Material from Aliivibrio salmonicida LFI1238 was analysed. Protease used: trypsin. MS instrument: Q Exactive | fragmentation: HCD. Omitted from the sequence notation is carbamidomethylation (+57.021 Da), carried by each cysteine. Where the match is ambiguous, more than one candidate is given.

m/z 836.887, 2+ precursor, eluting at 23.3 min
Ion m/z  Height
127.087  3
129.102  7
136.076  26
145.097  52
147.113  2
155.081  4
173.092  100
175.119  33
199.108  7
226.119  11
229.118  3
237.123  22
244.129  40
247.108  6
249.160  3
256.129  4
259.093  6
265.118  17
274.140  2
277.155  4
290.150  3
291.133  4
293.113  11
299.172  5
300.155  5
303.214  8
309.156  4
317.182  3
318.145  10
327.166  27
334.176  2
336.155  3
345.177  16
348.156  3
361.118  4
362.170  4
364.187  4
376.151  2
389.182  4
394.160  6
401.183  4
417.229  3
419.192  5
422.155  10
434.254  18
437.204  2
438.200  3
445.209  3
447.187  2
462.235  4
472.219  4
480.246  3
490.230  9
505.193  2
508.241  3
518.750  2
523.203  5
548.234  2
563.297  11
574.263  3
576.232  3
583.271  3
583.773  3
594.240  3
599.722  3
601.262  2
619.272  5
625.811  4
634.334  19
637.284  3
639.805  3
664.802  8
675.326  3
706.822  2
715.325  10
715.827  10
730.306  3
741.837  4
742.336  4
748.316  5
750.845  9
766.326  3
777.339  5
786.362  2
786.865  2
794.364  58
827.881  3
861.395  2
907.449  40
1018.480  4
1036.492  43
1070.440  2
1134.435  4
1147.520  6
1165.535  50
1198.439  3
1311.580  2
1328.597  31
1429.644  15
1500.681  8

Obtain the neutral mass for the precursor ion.
1671.759 Da, found by subtracting 1.00728 from the m/z and multiplying the difference by 2.

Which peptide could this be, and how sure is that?
* TAATYEEICAEMKR 99%

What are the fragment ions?
Y immonium (136.076), a(2) (145.097), b(2)-H2O (155.081), b(2) (173.092), y(1) (175.119), b(3)-H2O (226.119), internal TY-CO (237.123), b(3) (244.129), internal TY-H2O (247.108), internal EE (259.093), internal TY (265.118), internal YE (293.113), y(2) (303.214), a(4) (317.182), internal ATY-H2O (318.145), b(4)-H2O (327.166), internal ATY (336.155), b(4) (345.177), internal CAE (361.118), internal TYE-H2O (376.151), internal EMK (389.182), internal TYE (394.160), y(3)-NH3 (417.229), internal YEE (422.155), y(3) (434.254), a(5) (480.246), b(5)-H2O (490.230), b(5) (508.241), y(8)++ (518.750), internal TYEE (523.203), y(4) (563.297), y(9)-H2O++ (574.263), y(9)++ (583.271), y(9)++ iso1 (583.773), b(6)-H2O (619.272), y(5) (634.334), b(6) (637.284), y(10)++ (664.802), y(11)++ (715.325), y(11)++ iso1 (715.827), y(12)-H2O++ (741.837), y(12)-NH3++ (742.336), b(7)-H2O (748.316), y(12)++ (750.845), b(7) (766.326), y(6)-NH3 (777.339), y(13)++ (786.362), y(13)++ iso1 (786.865), y(6) (794.364), prec-H2O++ (827.881), b(8)-H2O (861.395), y(7) (907.449), y(8)-H2O (1018.480), y(8) (1036.492), y(9)-H2O (1147.520), y(9) (1165.535), y(10)-NH3 (1311.580), y(10) (1328.597), y(11) (1429.644), y(12) (1500.681)